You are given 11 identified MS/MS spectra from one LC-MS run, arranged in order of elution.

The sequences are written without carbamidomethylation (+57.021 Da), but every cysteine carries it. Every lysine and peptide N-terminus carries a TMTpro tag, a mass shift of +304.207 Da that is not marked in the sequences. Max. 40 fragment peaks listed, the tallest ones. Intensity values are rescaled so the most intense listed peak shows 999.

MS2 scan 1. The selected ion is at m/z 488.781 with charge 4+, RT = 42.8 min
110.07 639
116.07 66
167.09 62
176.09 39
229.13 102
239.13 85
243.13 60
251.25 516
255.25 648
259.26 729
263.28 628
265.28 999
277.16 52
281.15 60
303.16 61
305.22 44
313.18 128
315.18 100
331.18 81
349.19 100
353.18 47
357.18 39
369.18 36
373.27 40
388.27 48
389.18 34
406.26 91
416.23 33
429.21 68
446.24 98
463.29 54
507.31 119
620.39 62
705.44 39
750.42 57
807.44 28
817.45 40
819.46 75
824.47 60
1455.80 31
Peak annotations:
mz,ion
349.19,y3 +SSR
446.24,y4 +P
406.26,b1 +T
507.31,b2 +T
620.39,b3 +I
429.21,y4-NH3
110.07,imm H
305.22,tag ion
Best match: TTIESHTKPSSR (prob. 0.90)
Molecular formula: C71[13C]14H144N20[15N]4O27
Calculated mass: 1951.0984 Da
Share of listed intensity explained: 19%
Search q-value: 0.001
Neutral mass: 1951.095 Da

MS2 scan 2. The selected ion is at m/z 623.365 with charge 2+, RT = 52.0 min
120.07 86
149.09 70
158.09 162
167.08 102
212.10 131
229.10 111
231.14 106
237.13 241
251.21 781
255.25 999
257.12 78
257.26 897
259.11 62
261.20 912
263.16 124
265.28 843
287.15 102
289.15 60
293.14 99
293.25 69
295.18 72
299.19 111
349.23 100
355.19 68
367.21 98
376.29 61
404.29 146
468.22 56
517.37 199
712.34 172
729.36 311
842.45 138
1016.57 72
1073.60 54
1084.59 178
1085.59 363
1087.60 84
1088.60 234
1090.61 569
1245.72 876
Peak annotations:
mz,ion
729.36,y6
842.45,y7 +I
404.29,b1 +V
517.37,b2 +I
158.09,y1-NH3
712.34,y6-NH3
376.29,a1
1245.72,parent
Best match: VIPNQQSR (prob. 0.90)
Molecular formula: C47[13C]7H93N15[15N]2O16
Calculated mass: 1244.7162 Da
Share of listed intensity explained: 21%
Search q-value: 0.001
Neutral mass: 1244.715 Da

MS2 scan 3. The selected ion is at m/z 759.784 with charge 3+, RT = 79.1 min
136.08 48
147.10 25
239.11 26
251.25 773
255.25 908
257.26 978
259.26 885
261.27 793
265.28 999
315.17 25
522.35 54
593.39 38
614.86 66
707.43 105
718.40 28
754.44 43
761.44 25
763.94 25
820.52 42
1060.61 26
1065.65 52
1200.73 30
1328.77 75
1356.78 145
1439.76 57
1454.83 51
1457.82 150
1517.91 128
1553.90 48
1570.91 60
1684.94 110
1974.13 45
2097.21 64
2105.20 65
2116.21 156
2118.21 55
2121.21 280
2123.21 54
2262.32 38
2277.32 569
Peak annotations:
mz,ion
522.35,y2 +AK
593.39,y3 +A
707.43,y4 +N
820.52,y5 +L
1065.65,b4
614.86,b5^2 +Y
1356.78,b6 +Q
1457.82,b7 +T
1570.91,b8 +L
1684.94,b9 +N
1553.90,b8-NH3
2277.32,parent
136.08,imm Y
Best match: AKQEYQTLNAAK (prob. 0.90)
Molecular formula: C83[13C]21H172N20[15N]6O29
Calculated mass: 2276.3310 Da
Share of listed intensity explained: 18%
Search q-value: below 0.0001
Neutral mass: 2276.330 Da

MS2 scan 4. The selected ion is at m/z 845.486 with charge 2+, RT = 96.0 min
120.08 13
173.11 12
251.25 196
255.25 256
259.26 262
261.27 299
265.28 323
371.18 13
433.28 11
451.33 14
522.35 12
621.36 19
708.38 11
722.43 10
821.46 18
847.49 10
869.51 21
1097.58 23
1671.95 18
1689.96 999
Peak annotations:
mz,ion
522.35,y2 +AK
722.43,y4 +EA
869.51,y5 +F
433.28,b1 +Q
621.36,b3 +TS
708.38,b4 +S
821.46,b5 +I
1097.58,b7 +FE
1689.96,parent
120.08,imm F
Best match: QTSSIFEAAK (prob. 0.90)
Molecular formula: C63[13C]14H126N14[15N]4O23
Calculated mass: 1688.9594 Da
Share of listed intensity explained: 45%
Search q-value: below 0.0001
Neutral mass: 1688.957 Da

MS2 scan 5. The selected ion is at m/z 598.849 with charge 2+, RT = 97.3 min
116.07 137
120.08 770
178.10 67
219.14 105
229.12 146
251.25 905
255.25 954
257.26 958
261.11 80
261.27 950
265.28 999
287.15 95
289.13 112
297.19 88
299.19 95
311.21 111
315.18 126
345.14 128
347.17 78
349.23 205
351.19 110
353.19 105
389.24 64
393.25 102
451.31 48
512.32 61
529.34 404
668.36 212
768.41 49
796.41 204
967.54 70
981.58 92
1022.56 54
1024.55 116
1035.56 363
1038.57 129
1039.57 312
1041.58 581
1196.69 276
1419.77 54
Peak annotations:
mz,ion
529.34,y4
668.36,b3 +FTD
796.41,b4 +Q
512.32,y4-NH3
1196.69,parent
120.08,imm F
Best match: FTDQLIR (prob. 0.90)
Molecular formula: C48[13C]7H90N12[15N]2O15
Calculated mass: 1195.6886 Da
Share of listed intensity explained: 18%
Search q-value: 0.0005
Neutral mass: 1195.683 Da

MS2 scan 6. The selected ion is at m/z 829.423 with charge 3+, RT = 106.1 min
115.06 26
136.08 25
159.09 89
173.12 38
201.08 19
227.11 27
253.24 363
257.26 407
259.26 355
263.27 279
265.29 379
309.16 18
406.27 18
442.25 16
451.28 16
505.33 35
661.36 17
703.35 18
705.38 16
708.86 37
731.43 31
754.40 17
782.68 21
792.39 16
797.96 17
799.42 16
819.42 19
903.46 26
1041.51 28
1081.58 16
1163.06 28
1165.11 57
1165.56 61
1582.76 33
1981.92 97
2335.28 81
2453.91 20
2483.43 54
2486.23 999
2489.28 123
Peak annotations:
mz,ion
792.39,y9^2
1981.92,y13
406.27,b1 +T
505.33,b2 +V
731.43,b4 +PE
903.46,b6 +GD
159.09,imm W
Best match: TVPEGDWFCPECRPK (prob. 0.90)
Molecular formula: C98[13C]14H170N24[15N]4O31S2
Calculated mass: 2485.2379 Da
Share of listed intensity explained: 8%
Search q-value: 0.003
Neutral mass: 2485.247 Da

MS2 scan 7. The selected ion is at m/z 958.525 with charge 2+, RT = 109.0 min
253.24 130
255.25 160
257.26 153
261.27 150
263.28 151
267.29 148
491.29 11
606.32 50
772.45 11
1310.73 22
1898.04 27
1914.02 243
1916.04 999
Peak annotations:
mz,ion
772.45,y4
1310.73,y10
491.29,b1 +W
606.32,b2 +D
1916.04,parent
Best match: WDPSPSAVTGYK (prob. 0.90)
Molecular formula: C76[13C]14H136N16[15N]4O25
Calculated mass: 1915.0337 Da
Share of listed intensity explained: 48%
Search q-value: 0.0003
Neutral mass: 1915.035 Da

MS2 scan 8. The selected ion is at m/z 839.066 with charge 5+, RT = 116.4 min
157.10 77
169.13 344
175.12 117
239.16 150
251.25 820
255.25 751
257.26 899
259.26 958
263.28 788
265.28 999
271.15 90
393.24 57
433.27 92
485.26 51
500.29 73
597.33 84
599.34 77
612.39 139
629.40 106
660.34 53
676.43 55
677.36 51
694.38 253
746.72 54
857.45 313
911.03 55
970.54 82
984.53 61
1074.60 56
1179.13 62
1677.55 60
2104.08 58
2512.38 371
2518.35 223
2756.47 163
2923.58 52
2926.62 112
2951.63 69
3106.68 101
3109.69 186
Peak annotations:
mz,ion
500.29,y4
597.33,y5 +P
694.38,y6 +P
857.45,y7 +Y
970.54,y8 +I
433.27,b1 +Q
629.40,b3 +PV
2756.47,b17
1074.60,b22^3
677.36,y6-NH3
Best match: QPVEEEASSKEESTPSKPVVGIIYPPPEVR (prob. 0.90)
Molecular formula: C169[13C]21H307N39[15N]6O59
Calculated mass: 4190.2932 Da
Share of listed intensity explained: 14%
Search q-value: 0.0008
Neutral mass: 4190.294 Da

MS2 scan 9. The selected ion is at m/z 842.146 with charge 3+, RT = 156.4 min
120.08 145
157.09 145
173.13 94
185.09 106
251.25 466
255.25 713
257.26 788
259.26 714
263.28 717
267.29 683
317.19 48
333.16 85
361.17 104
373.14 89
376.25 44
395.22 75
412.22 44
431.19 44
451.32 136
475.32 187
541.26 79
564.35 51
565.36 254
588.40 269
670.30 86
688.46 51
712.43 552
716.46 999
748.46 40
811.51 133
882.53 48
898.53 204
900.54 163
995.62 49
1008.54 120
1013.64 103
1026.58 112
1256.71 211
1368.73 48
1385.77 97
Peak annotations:
mz,ion
451.32,y1 +K
565.36,y2 +N
712.43,y3 +F
811.51,y4 +V
898.53,y5 +S
1026.58,y6 +Q
376.25,b1 +A
475.32,b2 +V
588.40,b3 +L
716.46,b4 +Q
900.54,b6 +PS
1013.64,b7 +I
1256.71,b9 +NE
1385.77,b10 +E
882.53,b6-H2O
995.62,b7-H2O
1368.73,b10-NH3
688.46,a4
185.09,int. PS
541.26,int. PSINE
670.30,int. PSINEE
120.08,imm F
Best match: AVLQPSINEEIQSVFNK (prob. 0.99)
Molecular formula: C101[13C]14H188N24[15N]4O34
Calculated mass: 2523.4194 Da
Share of listed intensity explained: 45%
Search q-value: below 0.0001
Neutral mass: 2523.416 Da

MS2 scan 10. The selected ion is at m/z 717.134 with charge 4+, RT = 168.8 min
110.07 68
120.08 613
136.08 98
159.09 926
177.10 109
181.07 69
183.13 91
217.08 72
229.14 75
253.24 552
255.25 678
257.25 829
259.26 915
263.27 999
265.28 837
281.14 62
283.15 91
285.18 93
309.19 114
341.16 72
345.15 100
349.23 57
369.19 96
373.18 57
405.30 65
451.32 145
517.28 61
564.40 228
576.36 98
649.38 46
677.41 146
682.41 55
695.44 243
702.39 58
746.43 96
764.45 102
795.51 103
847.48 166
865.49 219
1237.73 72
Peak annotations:
mz,ion
451.32,y1 +K
564.40,y2 +L
695.44,y3 +M
576.36,b3 +LSA
677.41,b4 +T
764.45,b5 +S
865.49,b6 +T
746.43,b5-H2O
847.48,b6-H2O
120.08,imm F
159.09,imm W
Best match: LSATSTWLEDEGFGATTVMLK (prob. 0.90)
Molecular formula: C116[13C]14H207N25[15N]4O40S
Calculated mass: 2864.5127 Da
Share of listed intensity explained: 31%
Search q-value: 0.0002
Neutral mass: 2864.507 Da

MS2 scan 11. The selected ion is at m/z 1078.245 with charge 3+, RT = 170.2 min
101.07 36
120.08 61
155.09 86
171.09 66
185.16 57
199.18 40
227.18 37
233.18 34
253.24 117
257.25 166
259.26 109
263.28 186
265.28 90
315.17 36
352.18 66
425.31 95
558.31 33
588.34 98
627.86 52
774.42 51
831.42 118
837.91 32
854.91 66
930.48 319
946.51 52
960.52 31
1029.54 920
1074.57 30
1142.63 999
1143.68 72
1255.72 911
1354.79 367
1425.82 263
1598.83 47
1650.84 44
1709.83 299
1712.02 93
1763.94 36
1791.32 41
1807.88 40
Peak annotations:
mz,ion
774.42,y6
946.51,y8 +TA
1074.57,y9 +Q
854.91,y15^2
1807.88,y16 +V
588.34,b3 +GPE
831.42,b5 +DQ
930.48,b6 +V
1029.54,b7 +V
1142.63,b8 +L
1255.72,b9 +L
1354.79,b10 +V
1425.82,b11 +A
199.18,int. LL-CO
227.18,int. LL
425.31,int. VVLL
120.08,imm F
Best match: GPEDQVVLLVAVPDFSSTQTACLVNLR (prob. 0.90)
Molecular formula: C136[13C]7H235N35[15N]2O45S
Calculated mass: 3231.7134 Da
Share of listed intensity explained: 71%
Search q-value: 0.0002
Neutral mass: 3231.713 Da

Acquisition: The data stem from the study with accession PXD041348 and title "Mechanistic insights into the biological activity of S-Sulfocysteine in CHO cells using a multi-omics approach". The sample originates from Cricetulus griseus. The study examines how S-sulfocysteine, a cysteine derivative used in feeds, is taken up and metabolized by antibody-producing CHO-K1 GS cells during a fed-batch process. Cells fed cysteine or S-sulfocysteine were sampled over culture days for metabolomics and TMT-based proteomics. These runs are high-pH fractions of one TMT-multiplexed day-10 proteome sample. Recorded for this sample: run type: fraction series; strain: CHO-K1 GS; material: cells; extract: tryptic peptides, high pH reversed-phase fraction; fraction: fraction 3. The protease used was trypsin. The instrument used was timsTOF Pro.